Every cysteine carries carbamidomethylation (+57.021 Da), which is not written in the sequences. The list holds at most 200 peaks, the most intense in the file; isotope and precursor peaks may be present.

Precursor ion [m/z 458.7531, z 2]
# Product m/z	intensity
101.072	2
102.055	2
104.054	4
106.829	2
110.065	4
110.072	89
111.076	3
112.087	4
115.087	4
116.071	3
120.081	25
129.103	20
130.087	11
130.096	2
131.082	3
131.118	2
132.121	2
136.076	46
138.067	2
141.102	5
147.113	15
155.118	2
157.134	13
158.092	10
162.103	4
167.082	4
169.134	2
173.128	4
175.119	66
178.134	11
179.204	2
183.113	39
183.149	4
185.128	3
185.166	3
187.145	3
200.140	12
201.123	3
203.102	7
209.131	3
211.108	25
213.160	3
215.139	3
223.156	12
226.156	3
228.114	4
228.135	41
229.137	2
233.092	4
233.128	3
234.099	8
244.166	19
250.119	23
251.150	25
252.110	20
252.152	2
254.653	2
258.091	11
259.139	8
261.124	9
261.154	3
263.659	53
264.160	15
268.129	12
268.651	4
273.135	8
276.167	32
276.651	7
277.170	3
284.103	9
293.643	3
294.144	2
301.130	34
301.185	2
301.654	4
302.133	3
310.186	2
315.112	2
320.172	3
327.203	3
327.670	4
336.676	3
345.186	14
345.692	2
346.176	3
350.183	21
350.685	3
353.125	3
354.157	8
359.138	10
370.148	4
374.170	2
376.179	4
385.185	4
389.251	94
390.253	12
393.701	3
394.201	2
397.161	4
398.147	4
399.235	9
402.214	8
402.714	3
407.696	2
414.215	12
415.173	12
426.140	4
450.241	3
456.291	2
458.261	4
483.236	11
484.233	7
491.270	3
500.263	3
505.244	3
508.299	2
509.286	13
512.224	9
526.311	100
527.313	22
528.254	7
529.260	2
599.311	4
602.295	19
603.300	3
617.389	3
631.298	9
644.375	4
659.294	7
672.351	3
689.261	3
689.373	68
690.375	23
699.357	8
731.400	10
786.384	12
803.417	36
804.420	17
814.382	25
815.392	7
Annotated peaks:
- y1 +R, 175.119
- y2 +T, 276.167
- y3 +L, 389.251
- y6 +MPN, 731.400
- b4, 414.215
- b5 +N, 528.254
- y1-NH3, 158.092
- y2-NH3, 259.139
- a5, 500.263
- p-NH3++, 450.241
- imm M, 104.054
- imm R-NH3, 112.087
- y2 isotope, 277.170
- y3 isotope, 390.253
- b5 isotope, 529.260
Possible sequences:
- KGMPNLTR	good, 95%
Modified residues: none; Molecular formula: C38H69N13O11S; Precursor mass error: -4.8 ppm; Explained intensity: 17%; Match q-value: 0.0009; Protein match: Uncharacterized protein (NCU05952, Q7S2C6); Taxon: Neurospora crassa; Observed mass: 915.492 Da; Residues whose order the peaks leave open: K1-G2, M3-P4

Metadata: Sample organism: Neurospora crassa. The sample: strain: FGSC 2489; genotype: wild type; medium: Vogel's salts, pre-grown on 2% sucrose; treatment: D-galacturonic acid + L-rhamnose; dose: 1 mM each; time: 2 minute. enzyme=trypsin. Instrument = Q Exactive.